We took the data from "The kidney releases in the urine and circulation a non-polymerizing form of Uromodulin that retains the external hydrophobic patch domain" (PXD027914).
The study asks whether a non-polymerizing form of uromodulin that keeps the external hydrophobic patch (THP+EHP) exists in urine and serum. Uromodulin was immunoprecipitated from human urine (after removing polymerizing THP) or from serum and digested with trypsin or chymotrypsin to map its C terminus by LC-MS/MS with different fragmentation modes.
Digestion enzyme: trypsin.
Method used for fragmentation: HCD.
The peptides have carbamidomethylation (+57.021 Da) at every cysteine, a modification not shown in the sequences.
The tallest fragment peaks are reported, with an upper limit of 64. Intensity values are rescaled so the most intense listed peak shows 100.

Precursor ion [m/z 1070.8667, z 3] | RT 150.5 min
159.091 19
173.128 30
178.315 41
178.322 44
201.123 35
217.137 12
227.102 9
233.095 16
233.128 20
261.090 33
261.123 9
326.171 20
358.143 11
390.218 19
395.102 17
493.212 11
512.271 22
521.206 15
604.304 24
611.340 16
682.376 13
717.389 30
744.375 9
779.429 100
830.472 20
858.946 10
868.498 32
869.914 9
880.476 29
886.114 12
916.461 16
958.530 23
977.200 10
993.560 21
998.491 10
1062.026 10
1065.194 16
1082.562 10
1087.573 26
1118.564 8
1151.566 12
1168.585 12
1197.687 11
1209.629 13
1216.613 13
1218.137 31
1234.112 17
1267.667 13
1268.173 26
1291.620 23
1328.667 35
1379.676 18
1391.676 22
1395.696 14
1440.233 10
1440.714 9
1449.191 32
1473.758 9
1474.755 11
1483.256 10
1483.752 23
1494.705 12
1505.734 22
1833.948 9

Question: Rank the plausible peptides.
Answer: SLLDSLDMTLRLDKDDYEEQLITEQAR - near certain, 99%

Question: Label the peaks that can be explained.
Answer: {"604.30": "y5", "717.39": "y6", "830.47": "y7", "958.53": "y8", "1087.57": "y9", "1216.61": "y10", "1379.68": "y11", "1494.71": "y12", "1168.59": "y19^2", "1234.11": "y20^2", "1291.62": "y21^2", "1391.68": "y23^2", "1449.19": "y24^2", "1505.73": "y25^2", "201.12": "b2", "744.38": "b7", "1473.76": "b13", "858.95": "b15^2", "916.46": "b16^2", "611.34": "b6-18", "173.13": "a2", "1065.19": "precursor-17^3", "1474.76": "b13 iso1"}